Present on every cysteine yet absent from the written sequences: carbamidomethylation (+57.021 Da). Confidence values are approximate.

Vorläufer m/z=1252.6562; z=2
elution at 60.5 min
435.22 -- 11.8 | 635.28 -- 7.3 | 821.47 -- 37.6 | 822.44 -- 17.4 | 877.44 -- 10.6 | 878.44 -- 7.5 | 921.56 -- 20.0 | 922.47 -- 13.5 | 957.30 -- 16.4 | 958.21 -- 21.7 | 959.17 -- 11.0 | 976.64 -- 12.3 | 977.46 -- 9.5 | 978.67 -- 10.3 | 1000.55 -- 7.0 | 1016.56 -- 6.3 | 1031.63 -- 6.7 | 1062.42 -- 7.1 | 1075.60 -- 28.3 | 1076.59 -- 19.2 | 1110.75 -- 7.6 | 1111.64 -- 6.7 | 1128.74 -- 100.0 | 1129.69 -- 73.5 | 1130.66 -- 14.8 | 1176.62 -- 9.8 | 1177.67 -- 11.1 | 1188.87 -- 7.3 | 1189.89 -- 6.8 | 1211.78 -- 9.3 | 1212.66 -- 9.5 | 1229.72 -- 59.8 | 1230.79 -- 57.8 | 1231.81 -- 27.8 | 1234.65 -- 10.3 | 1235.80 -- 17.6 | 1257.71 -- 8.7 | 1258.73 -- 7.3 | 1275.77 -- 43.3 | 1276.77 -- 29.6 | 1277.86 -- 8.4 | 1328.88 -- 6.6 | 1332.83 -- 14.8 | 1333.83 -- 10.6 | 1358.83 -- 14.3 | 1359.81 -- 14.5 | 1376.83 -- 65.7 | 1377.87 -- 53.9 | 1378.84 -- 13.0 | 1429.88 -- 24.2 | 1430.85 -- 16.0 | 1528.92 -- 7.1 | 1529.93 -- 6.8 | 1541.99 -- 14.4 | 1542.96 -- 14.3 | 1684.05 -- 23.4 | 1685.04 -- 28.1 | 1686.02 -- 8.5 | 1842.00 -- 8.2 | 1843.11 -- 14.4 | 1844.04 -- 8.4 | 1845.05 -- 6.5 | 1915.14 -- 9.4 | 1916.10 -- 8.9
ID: RYDAELEVVTVTPPLPAGATGGYK [90%]
Formula: C113H178N28O36
Precursor mass error: +0.8 ppm
Backbone bonds with an ion: 10 of 23
Measured neutral mass: 2503.298 Da
Assignments: {"b_3": 435.22, "b_5": 635.28, "y_9": 821.47, "y_9 M+1": 822.44, "b_7": 877.44, "b_7 M+1": 878.44, "b_8": 976.64, "b_8 M+1": 977.46, "y_11": 1031.63, "b_9": 1075.60, "b_9 M+1": 1076.59, "y_12-H2O": 1110.75, "y_12": 1128.74, "y_12 M+1": 1129.69, "b_10": 1176.62, "y_13-H2O": 1211.78, "y_13-NH3": 1212.66, "y_13": 1229.72, "y_13 M+1": 1230.79, "b_11-H2O": 1257.71, "b_11": 1275.77, "b_11 M+1": 1276.77, "y_14": 1328.88, "b_12-H2O": 1358.83, "b_12-NH3": 1359.81, "b_12": 1376.83, "b_12 M+1": 1377.87, "y_15": 1429.88, "y_15 M+1": 1430.85, "y_16": 1528.92, "y_16 M+1": 1529.93, "b_15": 1684.05, "b_15 M+1": 1685.04}

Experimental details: Species: Cutibacterium granulosum DSM 20700. Protease: trypsin. The measurements used Orbitrap Fusion Lumos as the mass spectrometer and CID for fragmentation. The fragment scans are low resolution (about ±0.5 m/z).